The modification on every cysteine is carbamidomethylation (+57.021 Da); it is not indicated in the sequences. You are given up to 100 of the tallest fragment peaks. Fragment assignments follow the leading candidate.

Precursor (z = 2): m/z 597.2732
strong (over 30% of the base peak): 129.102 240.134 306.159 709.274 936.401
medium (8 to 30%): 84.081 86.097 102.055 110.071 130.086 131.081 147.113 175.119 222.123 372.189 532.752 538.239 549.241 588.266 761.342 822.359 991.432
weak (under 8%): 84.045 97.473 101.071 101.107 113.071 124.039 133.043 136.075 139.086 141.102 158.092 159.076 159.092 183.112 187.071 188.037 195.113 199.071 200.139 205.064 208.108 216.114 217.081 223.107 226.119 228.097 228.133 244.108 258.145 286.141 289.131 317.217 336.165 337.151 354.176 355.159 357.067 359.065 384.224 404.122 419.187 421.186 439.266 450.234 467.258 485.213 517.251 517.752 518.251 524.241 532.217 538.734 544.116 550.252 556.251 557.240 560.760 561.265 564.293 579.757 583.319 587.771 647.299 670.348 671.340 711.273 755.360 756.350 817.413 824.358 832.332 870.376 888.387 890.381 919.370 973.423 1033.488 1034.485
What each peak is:
imm E-H2O: 84.045
imm K-NH3: 84.081
imm L/I: 86.097
imm Q: 101.071
imm K: 101.107
a1: 102.055
imm C(cam): 133.043
y1-NH3: 158.092
y1: 175.119
internal NL-CO: 200.139
internal NL: 228.133
b2-H2O: 240.134
b2: 258.145
y2-NH3: 289.131
y2: 306.159
b3-H2O: 354.176
b3-NH3: 355.159
b3: 372.189
internal CQD: 404.122
y3: 421.186
b4-H2O: 467.258
y8-NH3++: 524.241
y4-NH3: 532.217
y8++: 532.752
y4: 549.241
y4 M+1: 550.252
parent-H2O++: 588.266
y5: 709.274
y6: 822.359
b7-H2O: 870.376
b7: 888.387
y7-NH3: 919.370
y7: 936.401
Interpretation: EKNLCQDMR
Conf.: 99%
Runners-up: none close
Error: -0.9 ppm | Share of listed intensity explained: 54% | Backbone bonds with an ion: 8 of 8 | Precursor neutral mass: 1192.532 Da | Order not fixed by the main ion series: none

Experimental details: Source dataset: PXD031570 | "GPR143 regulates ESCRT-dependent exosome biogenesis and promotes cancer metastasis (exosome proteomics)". Taxonomy: Homo sapiens. Recorded for this sample: strain: MCF7; material: exosomes. MS instrument: Q Exactive.